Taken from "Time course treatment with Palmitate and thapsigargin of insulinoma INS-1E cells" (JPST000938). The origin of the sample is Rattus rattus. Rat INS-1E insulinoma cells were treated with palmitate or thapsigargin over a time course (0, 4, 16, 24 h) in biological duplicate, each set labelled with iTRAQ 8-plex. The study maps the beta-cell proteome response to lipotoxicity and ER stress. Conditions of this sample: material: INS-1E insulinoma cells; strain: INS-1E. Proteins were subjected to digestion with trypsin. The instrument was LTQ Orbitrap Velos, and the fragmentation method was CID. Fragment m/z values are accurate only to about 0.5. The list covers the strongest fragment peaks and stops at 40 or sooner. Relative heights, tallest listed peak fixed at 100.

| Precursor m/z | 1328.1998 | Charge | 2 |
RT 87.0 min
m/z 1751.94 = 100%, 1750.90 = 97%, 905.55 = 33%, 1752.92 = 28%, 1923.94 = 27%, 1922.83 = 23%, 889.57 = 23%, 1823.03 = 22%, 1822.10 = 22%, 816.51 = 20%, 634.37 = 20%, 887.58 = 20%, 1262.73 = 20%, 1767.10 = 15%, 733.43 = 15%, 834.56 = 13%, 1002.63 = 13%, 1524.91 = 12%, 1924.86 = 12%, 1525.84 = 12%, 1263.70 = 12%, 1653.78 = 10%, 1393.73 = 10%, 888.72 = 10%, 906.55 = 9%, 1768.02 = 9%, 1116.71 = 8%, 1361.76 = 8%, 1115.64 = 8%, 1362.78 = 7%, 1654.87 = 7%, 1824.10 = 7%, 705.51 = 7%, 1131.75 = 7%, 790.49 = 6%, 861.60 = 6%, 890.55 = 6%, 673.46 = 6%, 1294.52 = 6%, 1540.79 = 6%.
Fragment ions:
ion	m/z
y6	673.46
y8 +SE	889.57
y10 +LI	1115.64
y11 +F	1262.73
y12 +V	1361.76
y13 +Y	1524.91
y15 +PE	1750.90
y16 +A	1822.10
y17 +T	1922.83
b3 +[iTRAQ8plex]-SNQ	634.37
b4 +V	733.43
b5 +T	834.56
b6 +A	905.55
b8 +PE	1131.75
b9 +Y	1294.52
b10 +V	1393.73
b11 +F	1540.79
b13 +LI	1767.10
b5-H2O	816.51
b6-H2O	887.58
a4	705.51
b7 or y9	1002.63
y14 or b12	1653.78
b6-H2O iso1	888.72
y8 iso1	890.55
b6 iso1	906.55
y11 iso1	1263.70
y12 iso1	1362.78
y13 iso1	1525.84
y15 iso1	1751.94
b13 iso1	1768.02
y16 iso1	1823.03
y17 iso1	1923.94
Interpretation: [iTRAQ8plex]-SNQVTAPEYVFLISELAGEQR (confidence 99%)
PTMs: an iTRAQ 8-plex tag on the N-terminus; Molecular formula: C111[13C]7H187N30[15N]O38; Calculated mass: 2654.3859 Da; Mass error: -0.3 ppm; Matched intensity: 89%; Backbone bonds with an ion: 10 of 20; Protein: Protein strawberry notch homolog 1 (Sbno1, Q5BJL5); Residues: 860-880; Measured neutral mass: 2654.385 Da; Residues the ladder does not order: S1-Q3, P7-E8, S14-E15, L16-R21